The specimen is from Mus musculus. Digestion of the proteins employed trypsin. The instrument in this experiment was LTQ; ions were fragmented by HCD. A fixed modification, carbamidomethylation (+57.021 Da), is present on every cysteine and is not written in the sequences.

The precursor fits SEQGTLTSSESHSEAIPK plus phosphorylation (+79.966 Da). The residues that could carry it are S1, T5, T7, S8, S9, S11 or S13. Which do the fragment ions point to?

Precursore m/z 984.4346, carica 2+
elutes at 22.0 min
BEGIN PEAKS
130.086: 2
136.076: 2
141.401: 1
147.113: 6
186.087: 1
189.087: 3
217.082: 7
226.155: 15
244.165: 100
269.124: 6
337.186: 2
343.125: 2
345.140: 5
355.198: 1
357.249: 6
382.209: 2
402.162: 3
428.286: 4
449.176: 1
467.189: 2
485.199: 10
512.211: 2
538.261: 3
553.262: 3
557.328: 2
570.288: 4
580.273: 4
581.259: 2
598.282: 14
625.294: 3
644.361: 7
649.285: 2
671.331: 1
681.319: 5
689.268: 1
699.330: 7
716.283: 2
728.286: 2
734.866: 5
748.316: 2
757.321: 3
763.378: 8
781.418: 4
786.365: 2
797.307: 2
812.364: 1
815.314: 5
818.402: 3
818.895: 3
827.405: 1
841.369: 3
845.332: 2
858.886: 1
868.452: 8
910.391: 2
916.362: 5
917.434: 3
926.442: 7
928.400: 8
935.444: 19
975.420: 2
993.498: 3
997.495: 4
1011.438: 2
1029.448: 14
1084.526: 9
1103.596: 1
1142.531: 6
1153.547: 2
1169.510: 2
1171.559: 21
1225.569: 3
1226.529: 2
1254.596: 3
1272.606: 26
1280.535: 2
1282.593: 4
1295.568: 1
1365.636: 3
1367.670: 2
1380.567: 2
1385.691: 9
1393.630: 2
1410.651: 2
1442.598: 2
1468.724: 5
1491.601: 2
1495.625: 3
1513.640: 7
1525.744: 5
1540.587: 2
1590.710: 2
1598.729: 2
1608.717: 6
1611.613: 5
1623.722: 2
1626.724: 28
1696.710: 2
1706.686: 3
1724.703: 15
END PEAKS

T5 accounts for y12 at 1272.606 and y13 at 1385.691, which T7 cannot do. Fits T5, not S8: y11 at 1171.559, y12 at 1272.606 and y13 at 1385.691. b2 at 217.082, b3 at 345.140 and b4 at 402.162: consistent with T5, not with S1. Modified at T5: SEQGT[Phospho]LTSSESHSEAIPK.

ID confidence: 0.99
Annotation: 130.086 (y1-NH3); 147.113 (y1); 186.087 (QG internal); 189.087 (a2); 217.082 (b2); 226.155 (y2-H2O); 244.165 (y2); 345.140 (b3); 357.249 (y3); 402.162 (b4); 428.286 (y4); 485.199 (b5-H3PO4); 557.328 (y5); 598.282 (b6-H3PO4); 644.361 (y6); 699.330 (b7-H3PO4); 734.866 (y14-H3PO4++); 757.321 (b15-H3PO4++); 763.378 (y15-H3PO4++); 781.418 (y7); 786.365 (b8-H3PO4); 797.307 (b7); 812.364 (y15++); 827.405 (y16-H3PO4++); 868.452 (y8); 935.444 (precursor-H3PO4++); 975.420 (precursor-H2O++); 997.495 (y9); 1084.526 (y10); 1153.547 (y11-H2O); 1171.559 (y11); 1226.529 (b12-H3PO4); 1254.596 (y12-H2O); 1272.606 (y12); 1367.670 (y13-H2O); 1385.691 (y13); 1442.598 (b14-H3PO4); 1468.724 (y14-H3PO4); 1513.640 (b15-H3PO4); 1525.744 (y15-H3PO4); 1540.587 (b14); 1611.613 (b15); 1623.722 (y15); 1626.724 (b16-H3PO4); 1696.710 (a16); 1706.686 (b16-H2O); 1724.703 (b16)